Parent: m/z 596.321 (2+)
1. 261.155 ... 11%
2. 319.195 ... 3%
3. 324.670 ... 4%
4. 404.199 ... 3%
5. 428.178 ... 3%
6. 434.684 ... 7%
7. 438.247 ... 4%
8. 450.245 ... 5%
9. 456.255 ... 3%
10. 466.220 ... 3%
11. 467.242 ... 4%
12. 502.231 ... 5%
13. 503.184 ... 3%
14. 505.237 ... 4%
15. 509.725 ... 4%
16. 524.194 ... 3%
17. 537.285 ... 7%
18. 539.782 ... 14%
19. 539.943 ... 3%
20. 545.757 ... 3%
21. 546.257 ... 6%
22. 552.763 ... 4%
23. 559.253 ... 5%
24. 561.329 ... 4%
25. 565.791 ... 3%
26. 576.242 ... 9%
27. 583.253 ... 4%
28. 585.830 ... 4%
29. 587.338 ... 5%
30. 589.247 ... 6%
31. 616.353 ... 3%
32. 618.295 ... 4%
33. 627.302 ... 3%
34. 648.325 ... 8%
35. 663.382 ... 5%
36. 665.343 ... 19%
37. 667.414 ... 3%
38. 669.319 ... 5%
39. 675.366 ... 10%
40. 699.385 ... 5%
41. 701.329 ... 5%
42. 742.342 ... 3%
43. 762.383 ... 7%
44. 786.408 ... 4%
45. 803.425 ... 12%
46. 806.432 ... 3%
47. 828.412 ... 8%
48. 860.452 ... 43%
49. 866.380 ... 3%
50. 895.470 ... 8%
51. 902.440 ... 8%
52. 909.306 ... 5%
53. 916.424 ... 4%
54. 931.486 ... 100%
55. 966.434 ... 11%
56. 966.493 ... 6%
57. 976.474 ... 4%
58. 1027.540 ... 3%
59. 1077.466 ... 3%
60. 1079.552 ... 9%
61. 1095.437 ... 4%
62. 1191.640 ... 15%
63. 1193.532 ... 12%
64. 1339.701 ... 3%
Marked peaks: 261.16 [b2]; 539.78 [y10^2+]; 561.33 [y5]; 675.37 [y6]; 786.41 [y7-NH3]; 803.43 [y7]; 860.45 [y8]; 931.49 [y9]; 1027.54 [b10-H2O]; 1191.64 [precursor]
Proposed peptide: LFAGQNIDVSK (confident, 99%)
Molecular formula: C53H86N14O17
Explained intensity: 44%
Backbone bonds with an ion: 6 of 10
Taxon: Flavobacterium johnsoniae
Observed mass: 1190.627 Da

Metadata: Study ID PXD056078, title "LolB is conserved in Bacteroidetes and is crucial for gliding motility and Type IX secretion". The biological material was derived from Flavobacterium johnsoniae. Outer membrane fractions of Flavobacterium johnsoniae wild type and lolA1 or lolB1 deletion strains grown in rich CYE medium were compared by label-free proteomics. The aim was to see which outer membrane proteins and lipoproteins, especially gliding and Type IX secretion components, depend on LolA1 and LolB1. Protease used: trypsin. Acquisition instrument: timsTOF Pro.